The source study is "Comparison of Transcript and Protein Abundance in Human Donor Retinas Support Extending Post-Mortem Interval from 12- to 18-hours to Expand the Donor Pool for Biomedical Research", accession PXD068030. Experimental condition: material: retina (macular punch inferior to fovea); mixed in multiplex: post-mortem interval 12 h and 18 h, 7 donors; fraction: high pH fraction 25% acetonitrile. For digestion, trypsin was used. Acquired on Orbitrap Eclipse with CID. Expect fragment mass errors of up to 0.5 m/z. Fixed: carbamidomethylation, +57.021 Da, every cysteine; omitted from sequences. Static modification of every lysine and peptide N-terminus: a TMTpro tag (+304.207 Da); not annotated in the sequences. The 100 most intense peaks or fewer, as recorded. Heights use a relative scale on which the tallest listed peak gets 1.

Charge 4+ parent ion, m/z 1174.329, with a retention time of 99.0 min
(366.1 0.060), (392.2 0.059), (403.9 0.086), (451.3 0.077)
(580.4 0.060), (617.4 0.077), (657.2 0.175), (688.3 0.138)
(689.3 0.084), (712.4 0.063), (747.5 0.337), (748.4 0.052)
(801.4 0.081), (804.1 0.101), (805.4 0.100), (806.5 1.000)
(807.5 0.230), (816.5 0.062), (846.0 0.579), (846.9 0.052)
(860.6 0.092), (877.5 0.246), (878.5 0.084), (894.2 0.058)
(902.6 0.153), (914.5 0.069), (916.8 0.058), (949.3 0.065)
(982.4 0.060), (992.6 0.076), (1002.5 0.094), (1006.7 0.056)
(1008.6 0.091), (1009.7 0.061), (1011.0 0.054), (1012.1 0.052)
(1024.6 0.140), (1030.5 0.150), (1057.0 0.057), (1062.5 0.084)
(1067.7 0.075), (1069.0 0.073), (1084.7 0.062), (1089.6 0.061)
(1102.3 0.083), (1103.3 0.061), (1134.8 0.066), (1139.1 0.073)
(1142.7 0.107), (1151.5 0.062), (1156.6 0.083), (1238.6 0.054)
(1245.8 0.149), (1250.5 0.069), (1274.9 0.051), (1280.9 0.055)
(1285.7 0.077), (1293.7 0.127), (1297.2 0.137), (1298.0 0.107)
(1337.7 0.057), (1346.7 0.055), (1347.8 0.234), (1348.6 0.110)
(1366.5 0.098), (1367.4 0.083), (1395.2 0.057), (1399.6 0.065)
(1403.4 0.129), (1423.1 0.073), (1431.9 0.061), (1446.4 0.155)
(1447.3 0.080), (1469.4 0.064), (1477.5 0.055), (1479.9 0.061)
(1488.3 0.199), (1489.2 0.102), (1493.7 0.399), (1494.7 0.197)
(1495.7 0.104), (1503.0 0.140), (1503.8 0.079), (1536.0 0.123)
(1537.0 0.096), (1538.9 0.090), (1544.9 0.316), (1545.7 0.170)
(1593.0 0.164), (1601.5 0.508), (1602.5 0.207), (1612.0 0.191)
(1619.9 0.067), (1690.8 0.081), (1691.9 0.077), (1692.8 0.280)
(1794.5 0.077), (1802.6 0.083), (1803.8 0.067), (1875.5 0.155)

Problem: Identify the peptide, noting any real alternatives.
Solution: SPQAQADSDGSENVLCGNNQISDLGILLPEVCMAPEEK (0.99)

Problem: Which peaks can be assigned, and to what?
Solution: 392.2 (b1), 403.9 (y4++), 451.3 (y1), 580.4 (y2), 617.4 (b3), 688.3 (b4), 747.5 (y10++), 804.1 (y11++), 806.5 (y4), 807.5 (y4 isotope), 816.5 (b5), 846.0 (b14++), 877.5 (y5), 878.5 (y5 isotope), 902.6 (b15++), 1002.5 (b7), 1008.6 (y6), 1009.7 (y6 isotope), 1089.6 (b8), 1151.5 (y7-NH3), 1245.8 (b21++), 1250.5 (y8-NH3), 1280.9 (y20++), 1346.7 (b23++), 1366.5 (y22++), 1403.4 (b24++), 1431.9 (b25++), 1446.4 (y23++), 1477.5 (b12), 1488.3 (b26++), 1493.7 (y10), 1494.7 (y10 isotope), 1503.0 (y24++), 1544.9 (b27++), 1601.5 (b28++), 1690.8 (b14), 1691.9 (b14 isotope), 1794.5 (y30-H2O++)

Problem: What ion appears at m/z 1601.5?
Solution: m/z 1601.5, ion b28++, the first 28 residues (SPQAQADSDGSENVLCGNNQISDLGILL), charge 2+.